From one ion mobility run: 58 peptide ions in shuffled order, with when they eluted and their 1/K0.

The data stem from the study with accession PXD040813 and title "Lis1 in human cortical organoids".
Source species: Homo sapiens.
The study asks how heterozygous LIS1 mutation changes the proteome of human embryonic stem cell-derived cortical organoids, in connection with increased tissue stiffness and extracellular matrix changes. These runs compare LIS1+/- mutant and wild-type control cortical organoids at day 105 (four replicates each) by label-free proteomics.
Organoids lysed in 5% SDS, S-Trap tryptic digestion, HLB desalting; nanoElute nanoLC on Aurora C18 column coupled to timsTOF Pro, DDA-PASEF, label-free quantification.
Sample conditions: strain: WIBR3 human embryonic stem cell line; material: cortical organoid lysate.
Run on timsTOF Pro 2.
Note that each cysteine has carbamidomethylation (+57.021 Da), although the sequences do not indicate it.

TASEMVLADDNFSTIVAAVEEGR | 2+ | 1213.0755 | 89.3 min | 1.238
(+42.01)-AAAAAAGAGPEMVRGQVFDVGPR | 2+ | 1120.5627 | 61.8 min | 1.228
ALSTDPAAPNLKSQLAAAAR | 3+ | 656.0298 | 44.2 min | 0.844
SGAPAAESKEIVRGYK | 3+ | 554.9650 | 16.9 min | 0.810
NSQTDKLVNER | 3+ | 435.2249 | 10.2 min | 0.699
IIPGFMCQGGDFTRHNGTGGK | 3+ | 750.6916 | 43.1 min | 0.932
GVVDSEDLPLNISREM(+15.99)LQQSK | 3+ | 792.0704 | 55.1 min | 0.956
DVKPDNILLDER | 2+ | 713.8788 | 43.3 min | 0.960
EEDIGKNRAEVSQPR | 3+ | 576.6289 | 11.2 min | 0.836
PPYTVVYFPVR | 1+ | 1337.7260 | 60.2 min | 1.542
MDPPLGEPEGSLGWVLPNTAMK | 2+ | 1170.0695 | 79.1 min | 1.211
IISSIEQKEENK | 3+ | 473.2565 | 13.8 min | 0.757
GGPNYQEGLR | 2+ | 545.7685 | 17.4 min | 0.808
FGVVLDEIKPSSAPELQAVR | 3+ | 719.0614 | 62.1 min | 0.866
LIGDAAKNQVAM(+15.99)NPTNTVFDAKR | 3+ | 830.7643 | 40.5 min | 0.981
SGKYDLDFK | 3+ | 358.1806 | 24.8 min | 0.667
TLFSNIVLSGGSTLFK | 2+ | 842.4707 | 82.2 min | 1.078
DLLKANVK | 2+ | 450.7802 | 17.6 min | 0.795
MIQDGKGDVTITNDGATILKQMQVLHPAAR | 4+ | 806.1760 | 61.9 min | 0.989
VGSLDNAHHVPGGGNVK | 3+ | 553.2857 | 14.0 min | 0.804
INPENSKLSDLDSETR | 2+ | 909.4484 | 31.3 min | 1.036
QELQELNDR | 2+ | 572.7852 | 19.2 min | 0.870
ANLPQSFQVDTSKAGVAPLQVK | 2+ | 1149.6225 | 55.0 min | 1.228
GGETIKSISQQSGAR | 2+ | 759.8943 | 14.1 min | 0.989
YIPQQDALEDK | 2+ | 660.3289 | 28.5 min | 0.916
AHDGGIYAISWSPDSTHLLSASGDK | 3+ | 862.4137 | 60.8 min | 0.929
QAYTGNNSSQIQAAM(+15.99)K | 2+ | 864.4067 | 15.6 min | 1.009
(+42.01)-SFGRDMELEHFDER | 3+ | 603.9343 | 51.1 min | 0.842
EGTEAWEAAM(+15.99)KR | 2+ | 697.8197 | 16.4 min | 0.965
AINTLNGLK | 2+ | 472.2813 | 26.8 min | 0.783
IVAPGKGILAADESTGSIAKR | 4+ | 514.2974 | 38.1 min | 0.817
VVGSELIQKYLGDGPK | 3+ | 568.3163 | 59.2 min | 0.805
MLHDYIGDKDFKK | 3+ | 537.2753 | 29.2 min | 0.784
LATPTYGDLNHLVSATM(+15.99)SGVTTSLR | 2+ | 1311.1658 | 67.6 min | 1.287
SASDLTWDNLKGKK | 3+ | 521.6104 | 25.9 min | 0.753
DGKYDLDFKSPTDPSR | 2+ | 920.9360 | 36.6 min | 1.080
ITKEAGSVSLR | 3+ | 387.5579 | 13.0 min | 0.747
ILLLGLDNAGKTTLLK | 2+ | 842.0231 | 64.1 min | 1.130
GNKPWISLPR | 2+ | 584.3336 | 38.9 min | 0.874
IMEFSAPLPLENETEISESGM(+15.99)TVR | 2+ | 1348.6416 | 72.1 min | 1.283
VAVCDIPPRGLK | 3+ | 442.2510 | 32.8 min | 0.719
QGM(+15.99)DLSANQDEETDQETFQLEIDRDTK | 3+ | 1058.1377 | 50.9 min | 1.000
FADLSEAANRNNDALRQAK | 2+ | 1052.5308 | 29.9 min | 1.241
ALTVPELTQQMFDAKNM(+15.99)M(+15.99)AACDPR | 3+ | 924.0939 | 65.0 min | 1.057
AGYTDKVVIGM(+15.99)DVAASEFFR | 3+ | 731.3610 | 62.7 min | 0.864
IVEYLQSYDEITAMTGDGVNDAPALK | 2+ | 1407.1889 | 75.9 min | 1.322
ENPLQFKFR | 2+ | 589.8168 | 42.9 min | 0.871
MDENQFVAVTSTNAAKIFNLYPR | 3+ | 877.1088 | 81.5 min | 0.951
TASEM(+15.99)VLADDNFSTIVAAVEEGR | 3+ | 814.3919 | 82.1 min | 0.993
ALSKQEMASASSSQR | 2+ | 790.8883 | 8.9 min | 0.999
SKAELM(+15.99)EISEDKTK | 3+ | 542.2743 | 11.9 min | 0.796
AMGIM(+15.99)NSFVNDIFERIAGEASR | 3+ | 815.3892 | 89.9 min | 0.884
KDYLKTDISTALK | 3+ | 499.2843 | 39.9 min | 0.767
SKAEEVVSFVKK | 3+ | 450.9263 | 25.3 min | 0.737
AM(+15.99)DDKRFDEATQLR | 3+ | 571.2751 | 21.9 min | 0.835
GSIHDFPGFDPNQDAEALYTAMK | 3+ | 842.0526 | 73.1 min | 0.905
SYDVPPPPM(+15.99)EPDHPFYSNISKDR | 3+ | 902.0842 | 45.6 min | 0.961
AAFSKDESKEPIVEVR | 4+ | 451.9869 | 27.2 min | 0.765